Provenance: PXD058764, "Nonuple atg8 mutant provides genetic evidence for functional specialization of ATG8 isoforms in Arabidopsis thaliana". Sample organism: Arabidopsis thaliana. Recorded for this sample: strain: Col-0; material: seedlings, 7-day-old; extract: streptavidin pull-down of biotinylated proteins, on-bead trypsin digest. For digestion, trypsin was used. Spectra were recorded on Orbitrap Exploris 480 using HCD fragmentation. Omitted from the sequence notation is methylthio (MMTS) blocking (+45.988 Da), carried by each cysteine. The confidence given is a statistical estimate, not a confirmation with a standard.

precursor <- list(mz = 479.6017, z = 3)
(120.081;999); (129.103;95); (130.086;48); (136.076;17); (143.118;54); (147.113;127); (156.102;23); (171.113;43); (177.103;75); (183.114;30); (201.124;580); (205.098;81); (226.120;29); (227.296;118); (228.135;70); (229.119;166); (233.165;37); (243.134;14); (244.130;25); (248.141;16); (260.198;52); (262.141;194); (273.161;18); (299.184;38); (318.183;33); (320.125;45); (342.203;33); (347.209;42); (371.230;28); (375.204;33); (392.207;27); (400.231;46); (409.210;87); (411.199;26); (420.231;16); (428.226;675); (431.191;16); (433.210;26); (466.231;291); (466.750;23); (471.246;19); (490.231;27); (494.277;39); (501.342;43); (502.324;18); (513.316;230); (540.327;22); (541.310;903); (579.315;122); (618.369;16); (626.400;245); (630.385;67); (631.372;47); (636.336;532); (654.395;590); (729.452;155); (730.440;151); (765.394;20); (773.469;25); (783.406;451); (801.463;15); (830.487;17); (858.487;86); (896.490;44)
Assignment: RAAEILFGLGFDK (confidence 99%)
PTMs: none | Molecular formula: C67H105N17O18 | Theoretical neutral mass: 1435.7823 Da | Intensity explained: 78% | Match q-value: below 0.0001 | Protein match: ABC transporter F family member 1 (ABCF1, Q9FJH6) | Protein positions: 191-203 | Protein's organism: Arabidopsis thaliana | Neutral mass: 1435.783 Da | Order taken from the database: R1-A3
Marked peaks: y(1) = 147.113, y(2) = 262.141, y(3) = 409.210, y(4) = 466.231, y(5) = 579.315, y(6) = 636.336, y(7) = 783.406, y(7)++ = 392.207, y(8) = 896.490, b(3) = 299.184, b(4) = 428.226, b(5) = 541.310, b(6) = 654.395, b(7) = 801.463, b(8) = 858.487, y(1)-H2O = 129.103, y(1)-NH3 = 130.086, y(2)-H2O = 244.130, y(7)-H2O = 765.394, b(4)-NH3 = 411.199, a(4) = 400.231, a(5) = 513.316, a(6) = 626.400, a(7) = 773.469, a(8) = 830.487, int. GL-CO = 143.118, int. GL = 171.113, int. FG-CO = 177.103, int. FG = 205.098, int. GLG = 228.135, int. EI = 243.134, int. LFG = 318.183, int. GFD = 320.125, int. FGLG = 375.204, int. LGFD = 433.210, Imm-F = 120.081